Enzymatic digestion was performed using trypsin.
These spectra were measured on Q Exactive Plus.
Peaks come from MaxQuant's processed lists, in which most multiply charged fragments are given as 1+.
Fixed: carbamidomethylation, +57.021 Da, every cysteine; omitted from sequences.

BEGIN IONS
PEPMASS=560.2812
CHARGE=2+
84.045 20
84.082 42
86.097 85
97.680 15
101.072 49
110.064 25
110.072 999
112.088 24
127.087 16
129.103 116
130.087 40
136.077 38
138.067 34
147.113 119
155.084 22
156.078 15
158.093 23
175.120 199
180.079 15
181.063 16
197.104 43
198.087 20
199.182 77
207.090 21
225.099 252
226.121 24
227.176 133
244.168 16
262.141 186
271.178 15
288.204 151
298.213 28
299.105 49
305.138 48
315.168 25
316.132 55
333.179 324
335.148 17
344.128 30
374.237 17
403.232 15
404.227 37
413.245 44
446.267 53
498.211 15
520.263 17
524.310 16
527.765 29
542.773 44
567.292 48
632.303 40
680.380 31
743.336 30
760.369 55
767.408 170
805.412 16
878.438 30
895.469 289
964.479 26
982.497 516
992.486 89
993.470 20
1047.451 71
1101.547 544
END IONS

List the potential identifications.
  HSQSLYTQR: 0.99

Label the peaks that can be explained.
Imm-Q-17 at 84.045 | Imm-L/I at 86.097 | Imm-Q at 101.072 | Imm-H at 110.072 | Imm-R-17 at 112.088 | Imm-Y at 136.077 | y1-17 at 158.093 | y1 at 175.120 | a2 at 197.104 | b2-18 at 207.090 | b2 at 225.099 | b3-18 at 335.148 | y3 at 404.227 | y4 at 567.292 | y5 at 680.380 | y6 at 767.408 | y7-17 at 878.438 | y7 at 895.469 | y8-18 at 964.479 | y8 at 982.497